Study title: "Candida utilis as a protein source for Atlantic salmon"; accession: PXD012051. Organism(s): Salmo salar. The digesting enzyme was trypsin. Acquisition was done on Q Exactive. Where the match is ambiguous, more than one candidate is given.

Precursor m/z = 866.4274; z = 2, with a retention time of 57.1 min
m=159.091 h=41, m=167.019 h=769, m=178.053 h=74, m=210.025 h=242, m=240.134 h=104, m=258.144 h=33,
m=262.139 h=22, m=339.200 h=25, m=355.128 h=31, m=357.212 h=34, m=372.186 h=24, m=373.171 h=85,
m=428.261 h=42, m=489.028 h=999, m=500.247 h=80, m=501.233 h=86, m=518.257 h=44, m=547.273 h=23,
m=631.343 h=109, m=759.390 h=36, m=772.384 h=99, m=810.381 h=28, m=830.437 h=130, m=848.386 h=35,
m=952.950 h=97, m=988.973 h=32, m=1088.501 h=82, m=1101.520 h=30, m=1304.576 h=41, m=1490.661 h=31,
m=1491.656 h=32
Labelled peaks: y2+ +DK = 262.139; y4+ +QQ = 518.257; y5+ +I = 631.343; y6+ +Q = 759.390; y7+ +A = 830.437; y11+ = 1304.576; y12+ +W = 1490.661; b3+ +LKW = 428.261; b9+ = 1101.520; y3-H2O+ = 372.186; y3-NH3+ = 373.171; y4-H2O+ = 500.247; y4-NH3+ = 501.233; immonium W = 159.091; y12+ iso1 = 1491.656
Peptide call: LKWDNNMAQIQQDK
Certainty: 99%
Other possibilities: none
Mods: none; Chemical formula: C74H118N22O24S; Cleavages seen: 7 of 13; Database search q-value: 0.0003